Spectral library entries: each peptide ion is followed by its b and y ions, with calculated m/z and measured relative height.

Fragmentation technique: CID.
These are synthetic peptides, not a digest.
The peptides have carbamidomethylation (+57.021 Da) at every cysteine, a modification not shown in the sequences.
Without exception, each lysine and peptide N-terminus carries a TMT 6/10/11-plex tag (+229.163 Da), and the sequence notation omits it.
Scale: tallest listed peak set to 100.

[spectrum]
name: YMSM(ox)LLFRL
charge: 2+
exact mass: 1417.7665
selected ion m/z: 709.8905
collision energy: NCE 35
ProductMz|int|label
288.203|8|y2
393.234|53|b1
404.741|5|y6++
435.271|15|y3
448.257|4|y7++
513.777|3|y8++
524.274|36|b2
548.355|14|y4
611.306|22|b3
644.343|100|b8++
661.440|17|y5
758.341|26|b4
808.475|19|y6
871.426|48|b5
895.507|23|y7
984.510|53|b6
1026.547|34|y8
1131.578|18|b7

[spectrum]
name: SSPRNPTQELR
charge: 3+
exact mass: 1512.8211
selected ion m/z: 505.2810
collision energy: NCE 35
ProductMz|int|label
175.119|15|y1
288.203|35|y2
317.202|4|b1
329.198|30|b4++
372.206|22|y6++
386.219|35|b5++
404.234|20|b2
417.246|7|y3
485.269|17|b7++
545.304|11|y4
549.299|24|b8++
555.804|9|y9++
599.320|30|y10++
613.820|100|b9++
646.352|9|y5
657.388|4|b4
670.362|30|b10++
743.405|28|y6
857.448|11|y7

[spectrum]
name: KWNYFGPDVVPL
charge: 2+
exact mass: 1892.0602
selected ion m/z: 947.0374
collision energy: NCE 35
ProductMz|int|label
676.382|1|b7++
733.895|30|b8++
783.429|41|b9++
832.964|100|b10++
881.490|2|b11++
887.550|1|b3
1050.614|1|b4
1197.682|2|b5
1664.920|3|b10